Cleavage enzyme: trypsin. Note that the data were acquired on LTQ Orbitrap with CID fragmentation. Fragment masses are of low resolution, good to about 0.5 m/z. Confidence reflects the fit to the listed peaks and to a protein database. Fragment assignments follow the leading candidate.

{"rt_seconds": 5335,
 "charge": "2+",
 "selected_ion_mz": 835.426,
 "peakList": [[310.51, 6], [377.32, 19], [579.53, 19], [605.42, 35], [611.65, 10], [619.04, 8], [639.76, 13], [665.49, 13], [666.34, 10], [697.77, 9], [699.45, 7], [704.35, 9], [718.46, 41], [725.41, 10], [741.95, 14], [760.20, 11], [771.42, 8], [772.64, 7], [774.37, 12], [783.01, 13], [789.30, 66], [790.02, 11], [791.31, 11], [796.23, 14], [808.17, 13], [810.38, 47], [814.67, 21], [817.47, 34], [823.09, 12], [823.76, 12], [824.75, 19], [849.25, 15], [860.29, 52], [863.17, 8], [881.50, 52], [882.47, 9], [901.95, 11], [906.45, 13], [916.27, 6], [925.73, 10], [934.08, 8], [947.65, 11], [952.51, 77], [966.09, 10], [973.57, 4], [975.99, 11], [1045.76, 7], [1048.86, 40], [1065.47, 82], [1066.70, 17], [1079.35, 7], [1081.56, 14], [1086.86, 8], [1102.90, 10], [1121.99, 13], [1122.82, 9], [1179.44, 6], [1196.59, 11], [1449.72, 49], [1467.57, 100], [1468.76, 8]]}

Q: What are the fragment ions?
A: 377.32 [y4], 605.42 [y7], 718.46 [y8], 789.30 [y9], 860.29 [y10], 973.57 [y11], 810.38 [b7], 881.50 [b8], 952.51 [b9], 1065.47 [b10], 1179.44 [b12], 1467.57 [b15], 771.42 [y9-H2O], 1449.72 [b15-H2O], 882.47 [b8 iso1], 1468.76 [b15 iso1]

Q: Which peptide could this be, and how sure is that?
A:
  YVASYLLAALGGNSSPS 99%

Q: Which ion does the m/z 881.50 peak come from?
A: The ion b8 accounts for m/z 881.50: the first 8 residues (YVASYLLA), charge 1+.

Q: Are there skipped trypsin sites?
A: No.

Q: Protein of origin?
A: Large ribosomal subunit protein P2 (RPLP2, P05387), residues 3 to 19.